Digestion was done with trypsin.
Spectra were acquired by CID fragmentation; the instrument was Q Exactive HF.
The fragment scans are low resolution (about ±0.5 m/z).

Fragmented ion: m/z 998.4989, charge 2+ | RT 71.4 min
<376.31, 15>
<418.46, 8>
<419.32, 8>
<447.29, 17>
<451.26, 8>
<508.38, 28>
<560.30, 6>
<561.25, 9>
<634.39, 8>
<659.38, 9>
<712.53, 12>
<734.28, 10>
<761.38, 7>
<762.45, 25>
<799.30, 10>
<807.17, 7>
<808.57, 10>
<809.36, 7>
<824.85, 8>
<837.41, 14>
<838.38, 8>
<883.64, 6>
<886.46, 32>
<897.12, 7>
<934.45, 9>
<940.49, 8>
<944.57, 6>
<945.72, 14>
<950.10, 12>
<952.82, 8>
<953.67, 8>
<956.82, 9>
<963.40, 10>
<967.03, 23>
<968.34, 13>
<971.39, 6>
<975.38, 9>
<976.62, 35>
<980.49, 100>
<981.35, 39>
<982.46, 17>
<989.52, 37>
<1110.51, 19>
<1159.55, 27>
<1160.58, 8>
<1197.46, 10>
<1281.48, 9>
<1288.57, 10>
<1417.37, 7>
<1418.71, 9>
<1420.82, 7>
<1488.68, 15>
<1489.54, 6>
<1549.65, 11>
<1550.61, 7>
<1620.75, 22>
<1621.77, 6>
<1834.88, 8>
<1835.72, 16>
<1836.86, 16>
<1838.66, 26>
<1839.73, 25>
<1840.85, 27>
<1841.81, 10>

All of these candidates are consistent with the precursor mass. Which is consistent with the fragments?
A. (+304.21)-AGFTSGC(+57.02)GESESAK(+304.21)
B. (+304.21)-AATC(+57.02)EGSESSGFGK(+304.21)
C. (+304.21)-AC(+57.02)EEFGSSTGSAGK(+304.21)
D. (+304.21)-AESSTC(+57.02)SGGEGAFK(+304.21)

Choice B ((+304.21)-AATC(+57.02)EGSESSGFGK(+304.21)). Match counts for b and y ions: 3 for A, 16 for B, 7 for C and 5 for D.

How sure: 0.99
Ion assignments: 451.26 is y1, 508.38 is y2, 712.53 is y4, 886.46 is y6, 1159.55 is y9, 1288.57 is y10, 1549.65 is y12, 1620.75 is y13, 376.31 is b1, 447.29 is b2, 837.41 is b5, 1110.51 is b8, 1197.46 is b9, 1488.68 is b12, 963.40 is b7-H2O, 419.32 is a2, 989.52 is p-H2O++, 838.38 is b5 13C, 1160.58 is y9 13C, 1489.54 is b12 13C, 1550.61 is y12 13C, 1621.77 is y13 13C